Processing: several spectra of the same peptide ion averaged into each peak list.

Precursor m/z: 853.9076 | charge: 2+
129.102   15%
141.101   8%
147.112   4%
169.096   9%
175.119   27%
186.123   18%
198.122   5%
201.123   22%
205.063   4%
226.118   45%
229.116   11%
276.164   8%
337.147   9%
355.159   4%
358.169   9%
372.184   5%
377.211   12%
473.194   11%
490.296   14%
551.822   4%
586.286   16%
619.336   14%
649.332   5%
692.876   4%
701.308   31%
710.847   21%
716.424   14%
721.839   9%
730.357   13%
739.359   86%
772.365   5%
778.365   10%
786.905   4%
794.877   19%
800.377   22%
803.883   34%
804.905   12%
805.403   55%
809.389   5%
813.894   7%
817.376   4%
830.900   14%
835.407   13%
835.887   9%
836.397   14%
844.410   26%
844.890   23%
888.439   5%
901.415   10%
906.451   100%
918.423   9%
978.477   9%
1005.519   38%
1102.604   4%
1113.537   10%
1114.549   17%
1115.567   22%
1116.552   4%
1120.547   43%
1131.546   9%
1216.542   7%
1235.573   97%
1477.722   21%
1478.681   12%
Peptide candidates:
  VEGK(cm)DDVTGEELTTR (very high, 99%)
Calculated monoisotopic mass: 1705.8006 Da
Explained intensity: 43%
From protein: Adenylate kinase (adk, P69441)
Order not fixed by the main ion series: V1-E2, G3-K4, G9-E10
Peaks accounted for: 175.119 y1, 201.123 a2, 229.116 b2, 276.164 y2, 377.211 y3, 490.296 y4, 619.336 y5, 730.357 y6-H2O, 805.403 y7, 844.890 parent-H2O 2+, 888.439 y8-H2O, 906.451 y8, 1005.519 y9, 1120.547 y10, 1235.573 y11, 1478.681 y13

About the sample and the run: Species of origin: Escherichia coli. The fragmentation method was HCD.